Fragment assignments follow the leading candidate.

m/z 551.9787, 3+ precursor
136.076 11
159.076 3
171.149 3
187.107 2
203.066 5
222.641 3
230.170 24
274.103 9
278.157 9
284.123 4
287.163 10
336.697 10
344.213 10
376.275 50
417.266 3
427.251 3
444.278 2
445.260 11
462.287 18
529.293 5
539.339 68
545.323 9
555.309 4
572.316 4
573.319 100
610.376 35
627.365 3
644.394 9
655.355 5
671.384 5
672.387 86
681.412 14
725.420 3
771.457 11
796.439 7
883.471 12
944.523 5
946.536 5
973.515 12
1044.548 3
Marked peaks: imm Y = 136.08, int VS = 187.11, int SD = 203.07, cleaved tag = 230.17, int SDA = 274.10, b1 = 344.21, y1 = 376.28, a2 = 417.27, b2-H2O = 427.25, b2 = 445.26, y2 = 539.34, a3 = 545.32, b3-H2O = 555.31, b3 = 573.32, y3 = 610.38, a4 = 644.39, b4-NH3 = 655.36, b4 = 672.39, y4 = 681.41, b5 = 771.46, y5 = 796.44, y6 = 883.47, b7 = 973.52, b8 = 1044.55
Peptide candidates:
  (+229.16)-NTQVVSDAAYK(+229.16), probability 0.99
Calculated mass: 1652.9139 Da; Mass error: +0.2 ppm; Matched intensity: 85%; Cleavages seen: 10 of 10; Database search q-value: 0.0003; Taxon: Homo sapiens; Residues whose order the peaks leave open: none

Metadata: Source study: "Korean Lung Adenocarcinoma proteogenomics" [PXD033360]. The sample was sourced from Homo sapiens. Experimental condition: material: lung tissue; clinical group: never-smoker lung adenocarcinoma without EGFR or ALK alteration; extract: tryptic peptides, high-pH reversed-phase fraction, global proteome; fraction: 10. Digestion: trypsin. The fragmentation method was HCD, and the measurements were made on Q Exactive.